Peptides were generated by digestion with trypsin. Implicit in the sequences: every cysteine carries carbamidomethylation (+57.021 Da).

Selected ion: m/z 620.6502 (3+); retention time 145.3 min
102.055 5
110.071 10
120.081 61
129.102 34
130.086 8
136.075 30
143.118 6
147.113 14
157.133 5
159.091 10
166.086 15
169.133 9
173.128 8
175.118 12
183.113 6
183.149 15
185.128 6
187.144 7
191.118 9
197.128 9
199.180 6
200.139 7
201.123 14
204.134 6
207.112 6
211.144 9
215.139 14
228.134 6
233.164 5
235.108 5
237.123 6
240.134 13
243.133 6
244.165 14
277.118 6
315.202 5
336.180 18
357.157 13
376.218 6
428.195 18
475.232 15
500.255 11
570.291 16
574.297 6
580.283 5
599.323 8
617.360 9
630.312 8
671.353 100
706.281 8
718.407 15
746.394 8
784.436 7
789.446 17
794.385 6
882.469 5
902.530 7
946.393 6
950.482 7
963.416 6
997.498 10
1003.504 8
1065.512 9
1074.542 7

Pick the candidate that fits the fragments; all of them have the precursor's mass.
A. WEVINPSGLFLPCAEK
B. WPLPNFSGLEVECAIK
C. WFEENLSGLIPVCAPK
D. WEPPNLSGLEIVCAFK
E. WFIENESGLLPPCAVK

C: WFEENLSGLIPVCAPK. The matched b and y ions number 1 for A, 1 for B, 10 for C, 2 for D and 6 for E.

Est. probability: 0.99
Peak identities:
mz,ion
147.113,y1
244.165,y2
315.202,y3
475.232,y4
574.297,y5
671.353,y6
336.180,y6++
784.436,y7
706.281,b5
963.416,b8
129.102,y1-H2O
130.086,y1-NH3
946.393,b8-NH3
357.157,int. PVC
428.195,int. PVCA
102.055,imm E
120.081,imm F
159.091,imm W